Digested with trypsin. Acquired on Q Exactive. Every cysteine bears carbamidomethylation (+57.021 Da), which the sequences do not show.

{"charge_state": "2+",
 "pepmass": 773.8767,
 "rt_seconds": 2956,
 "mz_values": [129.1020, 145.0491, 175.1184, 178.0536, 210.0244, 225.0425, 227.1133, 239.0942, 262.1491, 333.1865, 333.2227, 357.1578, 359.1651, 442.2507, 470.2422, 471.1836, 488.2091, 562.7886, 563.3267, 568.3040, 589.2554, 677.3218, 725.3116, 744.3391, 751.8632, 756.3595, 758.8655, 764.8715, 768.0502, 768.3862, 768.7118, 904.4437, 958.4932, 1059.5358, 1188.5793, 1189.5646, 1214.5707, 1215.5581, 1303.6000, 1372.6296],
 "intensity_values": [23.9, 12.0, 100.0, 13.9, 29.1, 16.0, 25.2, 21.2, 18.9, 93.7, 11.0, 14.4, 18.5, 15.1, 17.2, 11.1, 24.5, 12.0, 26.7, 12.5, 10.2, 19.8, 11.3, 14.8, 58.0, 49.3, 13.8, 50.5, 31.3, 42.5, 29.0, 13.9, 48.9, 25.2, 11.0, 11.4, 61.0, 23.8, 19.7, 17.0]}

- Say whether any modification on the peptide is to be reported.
  No, none to report.

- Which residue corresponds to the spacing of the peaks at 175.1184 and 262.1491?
  The spacing of 87.0307 matches serine (S), whose residue mass is 87.0320.

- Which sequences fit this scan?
  SRDETPALAGTDASR
Estimated confidence: secure, 99%

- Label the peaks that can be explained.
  [(175.12, "y1"), (262.15, "y2"), (333.19, "y3"), (677.32, "y7"), (958.49, "y10"), (1059.54, "y11"), (1188.58, "y12"), (1303.60, "y13"), (359.17, "b3"), (488.21, "b4"), (589.26, "b5"), (1214.57, "b12"), (1372.63, "b14"), (227.11, "b2-17"), (471.18, "b4-17"), (764.87, "parent-18^2")]

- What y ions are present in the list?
  y1, y2, y3, y7, y10, y11, y12 and y13.

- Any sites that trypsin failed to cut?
  1 missed, following R2.

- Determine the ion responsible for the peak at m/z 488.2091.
  That's b4 at m/z 488.2091, in other words the first 4 residues (SRDE), charge 1+.